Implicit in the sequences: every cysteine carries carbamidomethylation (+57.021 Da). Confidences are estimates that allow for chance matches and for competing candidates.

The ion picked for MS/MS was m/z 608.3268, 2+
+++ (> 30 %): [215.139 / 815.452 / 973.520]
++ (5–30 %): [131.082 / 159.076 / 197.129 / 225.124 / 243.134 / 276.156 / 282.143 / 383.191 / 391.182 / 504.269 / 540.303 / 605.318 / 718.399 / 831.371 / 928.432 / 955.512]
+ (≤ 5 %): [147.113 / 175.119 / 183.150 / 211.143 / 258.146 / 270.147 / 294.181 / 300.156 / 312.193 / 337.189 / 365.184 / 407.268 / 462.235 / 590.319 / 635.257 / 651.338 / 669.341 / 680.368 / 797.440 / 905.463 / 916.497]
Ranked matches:
  EIGTPLTLDEK | very strong
Mods: none | Monoisotopic mass: 1214.6394 Da | Precursor error: -0.3 ppm | Bonds covered: 9 of 10 | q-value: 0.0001 | From protein: Protein HIRA (LOC113508766, A0A7E5X5C0) | Protein positions: 366-376 | Taxon: Trichoplusia ni | Precursor neutral mass: 1214.639 Da
Ions assigned: 131.082 int(GT-CO), 147.113 y1, 159.076 int(GT), 183.150 int(PL-CO), 211.143 int(PL), 215.139 a2, 225.124 b2-H2O, 243.134 b2, 258.146 y2-H2O, 276.156 y2, 282.143 b3-H2O, 294.181 int(TPL-H2O), 300.156 b3, 312.193 int(TPL), 383.191 b4-H2O, 391.182 y3, 504.269 y4, 540.303 int(PLTLD), 605.318 y5, 718.399 y6, 797.440 y7-H2O, 815.452 y7, 916.497 y8, 955.512 y9-H2O, 973.520 y9

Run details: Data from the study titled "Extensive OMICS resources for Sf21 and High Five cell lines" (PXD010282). Species listed for the study: Spodoptera frugiperda and Trichoplusia ni. The sample: strain: High Five; material: cells; extract: tryptic peptides, high pH reversed-phase prefractionated; method: MaxQuant Andromeda peak list, HCD FTMS. Proteolysis was carried out with trypsin. Where isotope peaks gave a fragment's charge, it was converted to its singly charged m/z.